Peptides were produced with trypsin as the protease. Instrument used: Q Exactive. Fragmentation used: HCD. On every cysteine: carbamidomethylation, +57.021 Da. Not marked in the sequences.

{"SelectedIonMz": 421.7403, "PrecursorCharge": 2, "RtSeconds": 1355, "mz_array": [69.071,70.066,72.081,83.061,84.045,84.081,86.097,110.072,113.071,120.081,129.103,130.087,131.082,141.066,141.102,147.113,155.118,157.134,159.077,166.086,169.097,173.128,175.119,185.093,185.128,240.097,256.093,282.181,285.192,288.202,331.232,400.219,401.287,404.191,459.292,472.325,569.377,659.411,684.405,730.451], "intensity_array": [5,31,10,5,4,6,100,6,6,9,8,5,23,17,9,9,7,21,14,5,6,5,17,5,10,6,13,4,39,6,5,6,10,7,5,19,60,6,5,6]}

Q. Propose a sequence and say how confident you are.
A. {"ASDPALLR": 0.99}

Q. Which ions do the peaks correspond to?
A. 70.066 is immonium P, 86.097 is immonium L/I, 131.082 is a2, 141.066 is b2-H2O, 141.102 is PA-CO internal, 157.134 is AL-CO internal, 159.077 is b2, 169.097 is PA internal, 175.119 is y1, 185.128 is AL internal, 256.093 is b3-H2O, 282.181 is PAL internal, 285.192 is y5²⁺, 288.202 is y2, 401.287 is y3, 472.325 is y4, 569.377 is y5, 684.405 is y6

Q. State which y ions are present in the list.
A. y1, y2, y3, y4, y5 and y6.

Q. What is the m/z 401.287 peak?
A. It is y3 at m/z 401.287: the last 3 residues (LLR), charge 1+.